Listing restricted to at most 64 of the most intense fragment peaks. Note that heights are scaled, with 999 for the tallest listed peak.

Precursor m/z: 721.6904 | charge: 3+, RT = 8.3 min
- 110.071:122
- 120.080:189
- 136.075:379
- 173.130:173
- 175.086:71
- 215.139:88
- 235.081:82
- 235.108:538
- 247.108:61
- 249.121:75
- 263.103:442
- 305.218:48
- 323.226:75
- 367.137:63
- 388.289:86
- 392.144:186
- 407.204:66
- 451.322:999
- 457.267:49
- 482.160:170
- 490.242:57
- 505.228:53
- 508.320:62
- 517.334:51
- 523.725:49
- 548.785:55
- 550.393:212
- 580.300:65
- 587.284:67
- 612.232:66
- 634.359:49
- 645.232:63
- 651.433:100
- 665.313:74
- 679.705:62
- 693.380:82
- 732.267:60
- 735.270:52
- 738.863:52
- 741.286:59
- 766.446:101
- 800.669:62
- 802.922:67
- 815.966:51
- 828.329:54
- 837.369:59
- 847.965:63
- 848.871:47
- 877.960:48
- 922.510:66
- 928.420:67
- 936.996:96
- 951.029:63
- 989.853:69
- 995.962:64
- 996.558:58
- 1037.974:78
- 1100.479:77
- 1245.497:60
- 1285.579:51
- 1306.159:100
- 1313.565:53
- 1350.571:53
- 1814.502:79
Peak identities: 451.322: y1 +K[+304.2071]; 550.393: y2 +V; 651.433: y3 +T; 263.103: b2 +DF; 392.144: b3 +E; 505.228: b4 +I; 877.960: y12-NH3++; 1245.497: b10-NH3; 235.108: a2; 367.137: int. DNH; 482.160: int. DNHD; 110.071: imm H; 120.080: imm F; 136.075: imm Y
Call: DFEIIDNHDYSYTVK[+304.2071] (80%)
Neutral mass: 2162.049 Da

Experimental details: Sample source (organism): Homo sapiens. Conditions of this sample: run type: fraction series; material: spinal cord tissue; extract: high-pH reversed-phase peptide fraction; fraction: 56. Peptides were produced with trypsin as the protease. Instrument = Orbitrap Astral; fragmentation = HCD.